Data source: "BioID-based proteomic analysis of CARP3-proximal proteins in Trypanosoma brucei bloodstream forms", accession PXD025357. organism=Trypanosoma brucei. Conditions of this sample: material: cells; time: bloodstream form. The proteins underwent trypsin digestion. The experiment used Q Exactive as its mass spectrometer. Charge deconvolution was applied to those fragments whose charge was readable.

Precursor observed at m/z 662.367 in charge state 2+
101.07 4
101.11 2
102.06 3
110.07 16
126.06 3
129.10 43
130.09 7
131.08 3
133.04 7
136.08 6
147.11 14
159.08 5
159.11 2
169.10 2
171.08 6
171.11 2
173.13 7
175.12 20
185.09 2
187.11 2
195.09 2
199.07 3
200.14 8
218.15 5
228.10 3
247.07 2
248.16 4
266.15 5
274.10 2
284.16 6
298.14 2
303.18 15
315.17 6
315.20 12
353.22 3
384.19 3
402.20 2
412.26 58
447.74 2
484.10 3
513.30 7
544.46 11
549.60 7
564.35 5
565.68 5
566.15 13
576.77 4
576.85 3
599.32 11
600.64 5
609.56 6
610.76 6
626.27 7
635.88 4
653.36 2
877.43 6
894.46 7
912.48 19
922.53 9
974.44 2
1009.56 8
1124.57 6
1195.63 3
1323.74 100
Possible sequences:
* KADSPVNVTPPAK: very strong, 99%
Elemental formula: C58H98N16O19 | Protein's organism: Trypanosoma brucei | Stretches of unproven order: P5-V8
Identified fragments: y4+ = 412.26; y1-H2O+ = 129.10; b9+ = 912.48; y1+ = 147.11; y3+ = 315.20; y9+ = 922.53; b2+ = 200.14; y5+ = 513.30; b9-H2O+ = 894.46; y1-NH3+ = 130.09; int(SPV) = 284.16; b3+ = 315.17; int(PPA) = 266.15; y2+ = 218.15; y12+ = 1195.63; b4-H2O+ = 384.19; precursor-H2O++ = 653.36; b3-NH3+ = 298.14; b4+ = 402.20; int(ADS) = 274.10; b9-H2O++ = 447.74; a1+ = 101.11